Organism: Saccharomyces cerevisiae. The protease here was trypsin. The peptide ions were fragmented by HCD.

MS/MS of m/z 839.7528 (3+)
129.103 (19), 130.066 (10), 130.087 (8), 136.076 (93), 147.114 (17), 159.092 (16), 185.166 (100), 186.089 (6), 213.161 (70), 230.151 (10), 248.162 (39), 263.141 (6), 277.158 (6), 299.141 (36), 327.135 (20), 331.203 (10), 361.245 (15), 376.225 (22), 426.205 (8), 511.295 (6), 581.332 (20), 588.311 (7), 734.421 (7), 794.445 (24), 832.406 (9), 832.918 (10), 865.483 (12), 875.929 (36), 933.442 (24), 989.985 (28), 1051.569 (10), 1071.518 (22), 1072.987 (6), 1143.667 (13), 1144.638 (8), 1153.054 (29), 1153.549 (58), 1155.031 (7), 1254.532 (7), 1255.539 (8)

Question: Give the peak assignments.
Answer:
- y1 +K, 147.114
- y2 +T, 248.162
- y3 +I, 361.245
- y5 +GY, 581.332
- y8 +GGV, 794.445
- y9 +A, 865.483
- y10 +W, 1051.569
- y15^2, 832.406
- y16^2 +S, 875.929
- y17^2 +D, 933.442
- y18^2 +L, 989.985
- y19^2 +Y, 1071.518
- y20^2 +Y, 1153.054
- b2 +IV, 213.161
- b3 +Y, 376.225
- y1-H2O, 129.103
- y1-NH3, 130.087
- y2-H2O, 230.151
- a2, 185.166
- internal AGG, 186.089
- internal VY, 263.141
- internal YL, 277.158
- internal YY-CO, 299.141
- internal YY, 327.135
- internal VYY, 426.205
- immonium Y, 136.076
- immonium W, 159.092
- y20^2 M+1, 1153.549

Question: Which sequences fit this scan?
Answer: IVYYLDSPDREDWAGGVGYITK - 0.99

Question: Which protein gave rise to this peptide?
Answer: NADH-cytochrome b5 reductase 1 (CBR1, A6ZVM6), residues 209 to 230.

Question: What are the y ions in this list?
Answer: y1, y2, y3, y5, y8, y9, y10, y15, y16, y17, y18, y19 and y20.

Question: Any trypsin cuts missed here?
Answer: Yes; the enzyme missed 1, after R10.

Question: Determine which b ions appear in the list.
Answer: b2 and b3.